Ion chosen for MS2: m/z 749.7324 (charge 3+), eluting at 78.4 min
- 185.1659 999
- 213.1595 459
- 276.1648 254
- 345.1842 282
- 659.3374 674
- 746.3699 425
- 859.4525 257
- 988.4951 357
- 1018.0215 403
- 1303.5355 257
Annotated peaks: 185.1659 is a2 | 213.1595 is b2 | 659.3374 is y6 | 746.3699 is y7 | 859.4525 is y8 | 988.4951 is y9 | 1018.0215 is y19++
Best hit: VIAQTVYGAKDIELSPEAQSK - 90%
Mods: none | Chemical formula: C99H163N25O34 | Theoretical neutral mass: 2246.1794 Da | Error: -1.8 ppm | Explained intensity: 82% | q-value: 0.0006 | From protein: Monofunctional C1-tetrahydrofolate synthase, mitochondrial (Mthfd1l, Q3V3R1) | Position in protein: 870-890 | Precursor neutral mass: 2246.175 Da

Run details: The sample originates from Mus musculus. The digestion used trypsin. The peptide ions were fragmented by HCD; the mass spectrometer was Orbitrap Exploris 480.